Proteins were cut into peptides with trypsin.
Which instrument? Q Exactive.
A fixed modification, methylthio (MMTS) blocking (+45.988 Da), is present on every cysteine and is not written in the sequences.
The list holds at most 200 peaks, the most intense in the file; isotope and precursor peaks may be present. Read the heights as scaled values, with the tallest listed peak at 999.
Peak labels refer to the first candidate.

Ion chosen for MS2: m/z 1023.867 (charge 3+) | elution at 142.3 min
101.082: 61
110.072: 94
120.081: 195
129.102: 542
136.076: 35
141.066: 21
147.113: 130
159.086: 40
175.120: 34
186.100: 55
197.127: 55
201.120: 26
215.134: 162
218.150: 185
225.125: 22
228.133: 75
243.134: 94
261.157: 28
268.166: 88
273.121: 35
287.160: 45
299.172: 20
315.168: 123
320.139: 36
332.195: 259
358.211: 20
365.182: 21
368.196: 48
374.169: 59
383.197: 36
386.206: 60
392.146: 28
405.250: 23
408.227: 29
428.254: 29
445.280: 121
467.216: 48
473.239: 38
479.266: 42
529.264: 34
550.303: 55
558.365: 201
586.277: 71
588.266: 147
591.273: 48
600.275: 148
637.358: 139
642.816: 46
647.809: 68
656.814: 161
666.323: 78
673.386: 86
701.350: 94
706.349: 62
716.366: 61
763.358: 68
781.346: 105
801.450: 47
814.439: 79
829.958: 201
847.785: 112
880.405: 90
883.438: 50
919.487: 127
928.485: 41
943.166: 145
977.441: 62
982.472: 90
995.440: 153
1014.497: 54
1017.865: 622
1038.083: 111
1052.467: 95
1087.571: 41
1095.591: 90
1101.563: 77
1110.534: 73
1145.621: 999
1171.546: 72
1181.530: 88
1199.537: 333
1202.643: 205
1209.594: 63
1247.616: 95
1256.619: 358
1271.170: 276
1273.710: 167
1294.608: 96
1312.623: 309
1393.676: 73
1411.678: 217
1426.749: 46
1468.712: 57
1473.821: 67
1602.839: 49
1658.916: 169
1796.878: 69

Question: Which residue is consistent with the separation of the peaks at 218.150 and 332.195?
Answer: Gap 114.045: asparagine (N), residue mass 114.043.

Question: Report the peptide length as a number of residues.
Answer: Residue count: 29.

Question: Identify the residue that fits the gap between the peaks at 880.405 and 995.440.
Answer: The match is aspartate (D): gap 115.035, residue mass 115.027.

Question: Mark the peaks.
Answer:
y10	1145.621
p-H2O+++	1017.865
y1-H2O	129.102
b24++	1256.619
b11	1199.537
b12	1312.623
y24++	1271.170
y3	332.195
b13	1411.678
y23++	1202.643
y5	558.365
y16++	829.958
immonium F	120.081
y2	218.150
y16	1658.916
y11	1273.710
b12++	656.814
b9	995.440
b11++	600.275
internal-PEFVD	588.266
y27+++	943.166
y11++	637.358
y1	147.113
y3-NH3	315.168
y4	445.280
y20++	1038.083
b7	781.346
b12-H2O	1294.608
b24-H2O++	1247.616
b10	1052.467
internal-PEFVDI	701.350
immonium H	110.072
b2	243.134
b8	880.405
y21++	1095.591
b11-H2O	1181.530
y6	673.386
b6	666.323
internal-IN	228.133
b13-H2O	1393.676
a11	1171.546
b18	1796.878
b12-H2O++	647.809
b15++	763.358
y13	1473.821
b13++	706.349
b9-H2O	977.441
internal-PEF	374.169
b14	1468.712
b11-H2O++	591.273
y15++	801.450
b27++	1426.749
internal-PEFV	473.239
b4-H2O	383.197
internal-GGAS	273.121
b5	529.264
y4-NH3	428.254
y2-NH3	201.120
b2-H2O	225.125
internal-INA	299.172

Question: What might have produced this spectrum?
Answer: {"ELASQHDVDGFLVGGASLKPEFVDIINAK": "firm, 99%"}